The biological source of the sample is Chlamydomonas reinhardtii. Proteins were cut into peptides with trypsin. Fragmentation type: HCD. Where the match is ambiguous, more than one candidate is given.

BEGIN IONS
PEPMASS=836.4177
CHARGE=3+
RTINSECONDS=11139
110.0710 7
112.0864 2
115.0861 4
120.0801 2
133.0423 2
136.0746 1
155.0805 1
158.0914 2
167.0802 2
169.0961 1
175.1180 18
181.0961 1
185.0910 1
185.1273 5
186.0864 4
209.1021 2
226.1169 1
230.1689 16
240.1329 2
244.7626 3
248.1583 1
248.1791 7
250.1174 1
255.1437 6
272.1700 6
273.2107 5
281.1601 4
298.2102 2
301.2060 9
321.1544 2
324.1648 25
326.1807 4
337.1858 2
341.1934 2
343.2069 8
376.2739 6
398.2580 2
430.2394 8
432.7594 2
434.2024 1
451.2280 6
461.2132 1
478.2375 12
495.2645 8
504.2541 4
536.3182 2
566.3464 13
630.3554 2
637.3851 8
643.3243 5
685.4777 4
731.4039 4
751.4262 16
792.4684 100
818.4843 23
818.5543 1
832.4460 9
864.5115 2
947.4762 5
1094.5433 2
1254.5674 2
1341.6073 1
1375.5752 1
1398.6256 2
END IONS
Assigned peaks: y1 +R = 175.12 | y3 +PA = 343.21 | y4 +S = 430.24 | y6 +SL = 630.36 | y7 +T = 731.40 | y8 +T = 832.45 | y9 +D = 947.48 | y10 +F = 1094.54 | y11 +C[Carbamidomethyl] = 1254.57 | y12 +S = 1341.61 | y13 +G = 1398.63 | b1 +[TMT6plex]-A = 301.21 | b2 +P = 398.26 | b4 +PA = 566.35 | b5 +A = 637.39 | b6 +N = 751.43 | b7 +L = 864.51 | y1-NH3 = 158.09 | y3-NH3 = 326.18 | a1 = 273.21 | PAA internal = 240.13 | PPAA internal = 337.19 | PPAAN internal = 451.23 | Imm-R-NH3 = 112.09 | Imm-F = 120.08 | Imm-C(cam) = 133.04 | cleaved tag = 230.17
Possible identities: {"[TMT6plex]-APPAANLSGTGSC[Carbamidomethyl]FDTTSLSPAR": "almost certain"}
Formula: C103[13C]4H172N29[15N]O37S | Error: -0.5 ppm | Matched intensity: 37% | Source protein: Parkin-co-regulated gene product (PACRG, B1B601) | Position in protein: 23-45 | Protein's organism: Chlamydomonas reinhardtii | Residues the ladder does not order: P3-A4, S8-T10, S18-L19, P21-A22